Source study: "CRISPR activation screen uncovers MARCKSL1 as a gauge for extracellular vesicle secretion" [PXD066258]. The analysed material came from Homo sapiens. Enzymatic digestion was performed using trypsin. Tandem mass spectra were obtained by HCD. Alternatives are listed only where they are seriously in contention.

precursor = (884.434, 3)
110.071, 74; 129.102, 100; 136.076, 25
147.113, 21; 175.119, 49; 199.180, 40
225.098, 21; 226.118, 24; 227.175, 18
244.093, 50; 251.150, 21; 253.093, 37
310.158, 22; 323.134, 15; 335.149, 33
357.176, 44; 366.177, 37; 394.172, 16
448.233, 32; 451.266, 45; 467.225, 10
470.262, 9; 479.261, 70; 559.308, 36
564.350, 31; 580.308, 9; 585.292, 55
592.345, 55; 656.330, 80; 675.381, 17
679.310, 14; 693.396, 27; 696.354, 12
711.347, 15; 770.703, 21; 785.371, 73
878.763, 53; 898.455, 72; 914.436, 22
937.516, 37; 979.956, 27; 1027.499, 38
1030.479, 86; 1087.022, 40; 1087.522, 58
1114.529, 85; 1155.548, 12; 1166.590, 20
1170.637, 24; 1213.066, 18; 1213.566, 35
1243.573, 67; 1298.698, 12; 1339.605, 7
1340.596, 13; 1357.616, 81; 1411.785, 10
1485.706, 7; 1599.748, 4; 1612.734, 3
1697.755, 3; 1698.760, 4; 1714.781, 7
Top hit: ILDHLTMIDNKNESELEAHLC(cam)R
Confidence: 99%
Competing matches: none found
Mods: carbamidomethylation on C21
Theoretical neutral mass: 2650.2843 Da
Intensity explained: 82%
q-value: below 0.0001
Identified fragments: 175.12 y1 | 335.15 y2 | 448.23 y3 | 585.29 y4 | 656.33 y5 | 785.37 y6 | 898.46 y7 | 1027.50 y8 | 1114.53 y9 | 1243.57 y10 | 1357.62 y11 | 679.31 y11^2+ | 1485.71 y12 | 1599.75 y13 | 1714.78 y14 | 914.44 y15^2+ | 979.96 y16^2+ | 1030.48 y17^2+ | 1087.02 y18^2+ | 1155.55 y19^2+ | 770.70 y19^3+ | 1213.07 y20^2+ | 227.18 b2 | 479.26 b4 | 592.35 b5 | 693.40 b6 | 937.52 b8 | 1166.59 b10 | 1339.61 y11-H2O | 1340.60 y11-NH3 | 1697.76 y14-NH3 | 675.38 b6-H2O | 696.35 b12-NH3^2+ | 199.18 a2 | 451.27 a4 | 564.35 a5 | 878.76 prec-NH3^3+ | 225.10 internal DH-CO | 244.09 internal NE | 251.15 internal HL | 253.09 internal DH | 366.18 internal LDH | 467.23 internal DHLT | 110.07 immonium H | 1087.52 y18^2+ isotope | 1213.57 y20^2+ isotope | 1698.76 y14-NH3 isotope